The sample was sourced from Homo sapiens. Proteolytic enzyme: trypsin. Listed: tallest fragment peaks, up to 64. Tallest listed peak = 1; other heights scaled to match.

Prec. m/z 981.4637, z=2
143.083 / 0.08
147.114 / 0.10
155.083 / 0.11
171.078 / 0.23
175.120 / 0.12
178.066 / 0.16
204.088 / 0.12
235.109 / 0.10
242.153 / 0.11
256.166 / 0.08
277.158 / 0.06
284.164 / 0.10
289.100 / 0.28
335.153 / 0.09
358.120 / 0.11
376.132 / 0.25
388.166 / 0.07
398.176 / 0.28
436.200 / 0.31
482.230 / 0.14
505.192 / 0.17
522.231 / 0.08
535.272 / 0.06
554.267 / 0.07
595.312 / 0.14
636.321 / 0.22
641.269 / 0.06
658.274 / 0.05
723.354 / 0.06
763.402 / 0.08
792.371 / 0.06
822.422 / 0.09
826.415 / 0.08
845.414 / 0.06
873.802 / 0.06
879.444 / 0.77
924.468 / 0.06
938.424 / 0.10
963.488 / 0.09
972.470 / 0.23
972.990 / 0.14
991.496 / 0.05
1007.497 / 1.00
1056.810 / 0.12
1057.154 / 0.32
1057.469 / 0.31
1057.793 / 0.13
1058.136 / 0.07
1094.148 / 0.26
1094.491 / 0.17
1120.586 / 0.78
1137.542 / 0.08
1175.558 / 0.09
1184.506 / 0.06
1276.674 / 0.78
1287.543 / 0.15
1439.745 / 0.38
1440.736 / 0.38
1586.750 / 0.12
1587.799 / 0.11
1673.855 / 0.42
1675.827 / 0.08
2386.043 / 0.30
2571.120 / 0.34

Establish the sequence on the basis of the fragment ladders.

The neutral mass is 1960.913 Da for the 2+ precursor at m/z 981.4637.

Stepping through the y ions from the C-terminus, beginning from water plus a proton (19.018):
y1 175.120: +156.102 = R
y2 335.153: +160.033 = C(+57.02)
y3 436.200: +101.047 = T
y4 535.272: +99.072 = V
y5 636.321: +101.049 = T
y7 822.422: +186.101 = maybe S + V; order not shown
y8 879.444: +57.022 = G
y9 1007.497: +128.053 = Q
y10 1120.586: +113.089 = L/I
y? 1276.674: +156.088 = maybe R, or G + V; order not shown
y? 1439.745: +163.071 = Y
y? 1673.855: +234.110 = maybe A + Y, or F + S, or H + P; order not shown
Last y ion to whole peptide (MH+): 288.07 = a gap that this step does not resolve

b ladder (N-terminus first), start = proton (1.007):
b2 289.100: +288.093 = maybe C(+57.02) + Q; order not shown
b3 376.132: +87.032 = S

From b 376.132, y 1439.745 and the neutral mass: 147.05 = F

So far the sequence reads [gap 288.093]SFY[gap 156.088]LQG[gap 186.101]TVTC(+57.02)R, with masses in place of the unread parts. L = Leu or Ile.

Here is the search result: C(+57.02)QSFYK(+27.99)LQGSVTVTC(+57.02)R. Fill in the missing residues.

288.093: C(+57.02)Q, 288.089 by calculation
156.088: K(+27.99), 156.090 by calculation
186.101: SV, 186.100 by calculation
Calculated mass 1960.914 Da; observed 1960.913 Da.

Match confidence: 0.90
Annotated peaks:
m/z 175.120: y1
m/z 235.109: int. SF
m/z 242.153: int. LQ
m/z 289.100: b2
m/z 335.153: y2
m/z 358.120: b3-H2O
m/z 376.132: b3
m/z 398.176: int. SFY
m/z 436.200: y3
m/z 505.192: b4-H2O
m/z 535.272: y4
m/z 554.267: int. SFYK(+27.99)
m/z 636.321: y5
m/z 822.422: y7
m/z 879.444: y8
m/z 938.424: b7-NH3
m/z 972.470: parent-H2O++
m/z 1007.497: y9
m/z 1120.586: y10
m/z 1276.674: y11
m/z 1439.745: y12
m/z 1440.736: y12 isotope
m/z 1673.855: y14